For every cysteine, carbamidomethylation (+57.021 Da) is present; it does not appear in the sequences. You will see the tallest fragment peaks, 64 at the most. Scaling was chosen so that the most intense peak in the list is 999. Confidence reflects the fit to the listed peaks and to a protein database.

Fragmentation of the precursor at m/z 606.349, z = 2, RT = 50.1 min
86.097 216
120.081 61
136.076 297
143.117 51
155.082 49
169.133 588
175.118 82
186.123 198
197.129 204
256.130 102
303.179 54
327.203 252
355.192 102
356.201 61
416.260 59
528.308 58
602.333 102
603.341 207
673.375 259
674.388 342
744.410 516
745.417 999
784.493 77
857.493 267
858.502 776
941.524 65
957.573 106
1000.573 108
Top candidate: TGPVIAAWLAGR
Certainty: 0.99
Modifications: none
Calculated mass: 1210.6822 Da
Bond coverage: 8 of 11
Source protein: Molybdenum cofactor biosynthesis protein B (RAM_43735, A0A9R0UDL0)
Location: 23-34
Order taken from the database: T1-P3, A10-G11
Assignments: [(86.097, "L/I immonium"), (175.118, "y1"), (256.130, "b3"), (303.179, "y3"), (327.203, "a4"), (355.192, "b4"), (416.260, "y4"), (602.333, "y5"), (673.375, "y6"), (744.410, "y7"), (857.493, "y8")]

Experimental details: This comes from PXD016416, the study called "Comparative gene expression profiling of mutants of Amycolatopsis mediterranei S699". The biological source of the sample is Amycolatopsis mediterranei S699. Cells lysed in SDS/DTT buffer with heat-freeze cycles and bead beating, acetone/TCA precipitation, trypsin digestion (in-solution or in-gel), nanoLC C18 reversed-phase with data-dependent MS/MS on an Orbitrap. Experimental condition: material: cells. Proteins were cut into peptides with trypsin. The spectra were recorded on Q Exactive.